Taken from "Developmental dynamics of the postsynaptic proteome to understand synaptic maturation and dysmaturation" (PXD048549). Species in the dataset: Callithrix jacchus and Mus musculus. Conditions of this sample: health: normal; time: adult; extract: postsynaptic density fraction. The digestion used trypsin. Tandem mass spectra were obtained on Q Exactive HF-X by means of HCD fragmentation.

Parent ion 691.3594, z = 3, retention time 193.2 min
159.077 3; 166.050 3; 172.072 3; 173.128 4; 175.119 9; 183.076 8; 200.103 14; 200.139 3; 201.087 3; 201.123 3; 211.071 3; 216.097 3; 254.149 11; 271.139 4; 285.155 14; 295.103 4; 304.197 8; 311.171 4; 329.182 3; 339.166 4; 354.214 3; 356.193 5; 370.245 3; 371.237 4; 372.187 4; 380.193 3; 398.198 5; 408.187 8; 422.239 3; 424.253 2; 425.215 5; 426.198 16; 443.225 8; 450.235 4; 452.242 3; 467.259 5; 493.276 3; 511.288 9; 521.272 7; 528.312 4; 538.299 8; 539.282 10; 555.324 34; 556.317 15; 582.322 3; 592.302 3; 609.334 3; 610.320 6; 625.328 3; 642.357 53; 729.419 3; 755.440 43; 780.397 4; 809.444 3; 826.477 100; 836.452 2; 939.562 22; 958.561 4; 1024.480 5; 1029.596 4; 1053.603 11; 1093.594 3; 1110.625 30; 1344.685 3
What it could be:
1. AQAELSGAADEATKAEIQIR	fairly confident, 90%
Modifications: none
Intensity explained: 9%
Cleavages seen: 8 of 19
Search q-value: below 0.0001
Protein match: ATP synthase F(1) complex subunit delta, mitochondrial (ATP5D, U3ASV7)
Location: 137-156
Taxon: Callithrix jacchus
Order not shown by the fragments: A1-Q2, E4-L5, S6-A8, A9-E11, T13-K14, A15-I19
Ions assigned: y_1 175.119 | b_2-NH3 183.076 | b_2 200.103 | b_3 271.139 | y_6 729.419 | y_15^2 780.397 | y_8 958.561 | y_9 1029.596 | y_12 1344.685
Further peaks fit a co-eluting peptide: ASIGNIALSPSPVR, charge 2, m/z 691.39; its peaks: b_2 159.077 | b_4 329.182 | y_3 371.237 | b_5 443.225 | y_5 555.324 | y_6 642.357 | y_7 755.440 | y_8 826.477 | y_10 1053.603 | y_11 1110.625